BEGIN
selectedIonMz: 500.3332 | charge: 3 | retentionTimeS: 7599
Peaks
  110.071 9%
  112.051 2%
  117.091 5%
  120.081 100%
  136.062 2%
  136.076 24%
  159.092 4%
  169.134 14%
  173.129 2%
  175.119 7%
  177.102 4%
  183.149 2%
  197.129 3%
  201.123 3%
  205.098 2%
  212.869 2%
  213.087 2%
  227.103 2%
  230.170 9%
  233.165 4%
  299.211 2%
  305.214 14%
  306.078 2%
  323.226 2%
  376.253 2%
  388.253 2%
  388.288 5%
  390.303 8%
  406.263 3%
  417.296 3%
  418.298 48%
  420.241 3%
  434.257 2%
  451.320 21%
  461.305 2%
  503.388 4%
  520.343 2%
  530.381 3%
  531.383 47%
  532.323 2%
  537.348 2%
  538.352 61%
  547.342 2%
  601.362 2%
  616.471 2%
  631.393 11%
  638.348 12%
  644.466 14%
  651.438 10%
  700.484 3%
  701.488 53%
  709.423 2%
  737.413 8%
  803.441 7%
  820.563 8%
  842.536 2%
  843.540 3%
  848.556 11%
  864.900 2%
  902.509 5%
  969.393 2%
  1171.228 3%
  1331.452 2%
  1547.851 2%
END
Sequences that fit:
1. (tmtpro)-LIIGFISK(tmtpro) (confidence 99%)
PTMs: a TMTpro tag on the N-terminus and a TMTpro tag on K8
Monoisotopic mass: 1497.9780 Da
Cleavages seen: 7 of 7
Source protein: Signal transducer and activator of transcription 6 (STAT6, P42226)
Observed mass: 1497.978 Da
Residues whose order the peaks leave open: none
Marked peaks: imm F at 120.081, int. IS-CO at 173.129, int. GF-CO at 177.102, int. IS at 201.123, int. GF at 205.098, intact tag at 305.214, a1 at 390.303, b1 at 418.298, y1 at 451.320, a2 at 503.388, y2-H2O at 520.343, b2 at 531.383, y2 at 538.352, a3 at 616.471, b3 at 644.466, y3 at 651.438, b4 at 701.488, a5 at 820.563, b5 at 848.556

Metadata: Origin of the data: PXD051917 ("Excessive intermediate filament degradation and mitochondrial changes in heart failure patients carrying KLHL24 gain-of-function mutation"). The analysed material came from Homo sapiens. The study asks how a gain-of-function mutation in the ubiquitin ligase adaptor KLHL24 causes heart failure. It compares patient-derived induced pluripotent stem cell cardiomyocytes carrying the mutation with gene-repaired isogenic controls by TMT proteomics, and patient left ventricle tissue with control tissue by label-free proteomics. The enzyme used for digestion was trypsin. Instrument and fragmentation method: Orbitrap Exploris 480, HCD.